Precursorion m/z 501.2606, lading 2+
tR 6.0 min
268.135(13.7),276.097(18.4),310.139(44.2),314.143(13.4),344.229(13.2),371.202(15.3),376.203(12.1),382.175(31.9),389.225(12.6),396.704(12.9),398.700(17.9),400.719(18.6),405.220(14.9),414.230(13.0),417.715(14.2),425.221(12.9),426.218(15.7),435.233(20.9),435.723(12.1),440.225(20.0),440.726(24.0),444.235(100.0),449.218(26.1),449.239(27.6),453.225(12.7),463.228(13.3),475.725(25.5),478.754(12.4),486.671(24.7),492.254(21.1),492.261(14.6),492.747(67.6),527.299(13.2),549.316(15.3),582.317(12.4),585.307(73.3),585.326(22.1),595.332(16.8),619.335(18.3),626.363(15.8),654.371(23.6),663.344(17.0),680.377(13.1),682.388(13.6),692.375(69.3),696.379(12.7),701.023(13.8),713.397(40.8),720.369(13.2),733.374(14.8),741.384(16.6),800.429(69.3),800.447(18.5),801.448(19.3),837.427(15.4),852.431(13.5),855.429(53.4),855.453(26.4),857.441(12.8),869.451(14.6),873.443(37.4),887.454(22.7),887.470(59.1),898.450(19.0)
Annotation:
y2+: 310.139
y4+: 585.307
y5+: 713.397
y6+: 800.429
y6++: 400.719
y7+: 887.470
y7++: 444.235
b6+: 692.375
b7+: 855.429
y5-NH3+: 696.379
y7-H2O+: 869.451
y7-H2O++: 435.233
y7-NH3++: 435.723
b5-H2O+: 527.299
b7-H2O+: 837.427
prec-H2O++: 492.254
prec-NH3++: 492.747
internal SKK: 344.229
Candidate: NSSKKFYQ
Posterior probability: 99%
Mods: none
Theoretical neutral mass: 1000.4978 Da
Precursor error: +8.8 ppm
Share of listed intensity explained: 47%

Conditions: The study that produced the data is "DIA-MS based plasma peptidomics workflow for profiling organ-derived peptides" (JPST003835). Sample: Mus musculus. Sample details: material: liver; extract: endogenous peptide extract. Peptides analyzed as is, no protease digest. Run on timsTOF HT.